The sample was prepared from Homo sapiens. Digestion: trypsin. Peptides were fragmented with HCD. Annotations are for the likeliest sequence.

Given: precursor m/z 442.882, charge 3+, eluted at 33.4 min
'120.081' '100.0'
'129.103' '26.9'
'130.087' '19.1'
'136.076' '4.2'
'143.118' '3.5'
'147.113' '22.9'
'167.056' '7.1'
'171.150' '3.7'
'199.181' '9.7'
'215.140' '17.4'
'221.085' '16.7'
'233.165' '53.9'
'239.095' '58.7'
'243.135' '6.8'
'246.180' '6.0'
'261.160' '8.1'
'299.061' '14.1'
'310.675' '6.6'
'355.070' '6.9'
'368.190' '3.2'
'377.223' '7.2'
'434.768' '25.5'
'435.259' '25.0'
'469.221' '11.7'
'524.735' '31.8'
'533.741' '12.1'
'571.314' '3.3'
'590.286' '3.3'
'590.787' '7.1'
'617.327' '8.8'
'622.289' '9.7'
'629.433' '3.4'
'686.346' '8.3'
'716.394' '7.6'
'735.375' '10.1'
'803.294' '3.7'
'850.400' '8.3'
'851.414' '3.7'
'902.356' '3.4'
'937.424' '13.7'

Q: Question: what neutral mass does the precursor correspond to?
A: 1325.624 Da, obtained as 3 × (m/z − 1.00728).

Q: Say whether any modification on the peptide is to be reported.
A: No reportable modification.

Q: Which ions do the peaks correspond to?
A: imm F at 120.081, y1-H2O at 129.103, y1-NH3 at 130.087, y1 at 147.113, int(LE-CO) at 215.140, a2 at 233.165, int(LE) at 243.135, y2 at 246.180, b2 at 261.160, y5++ at 310.675, y6++ at 368.190, y3 at 377.223, y8++ at 469.221, y9-H2O++ at 524.735, y9++ at 533.741, y10++ at 590.286, y6 at 735.375, y7 at 850.400, y8 at 937.424

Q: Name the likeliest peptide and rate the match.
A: {"FLESDDDKMVK": "99%"}

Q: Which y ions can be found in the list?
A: y1, y2, y3, y5, y6, y7, y8, y9 and y10.

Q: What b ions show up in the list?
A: b2.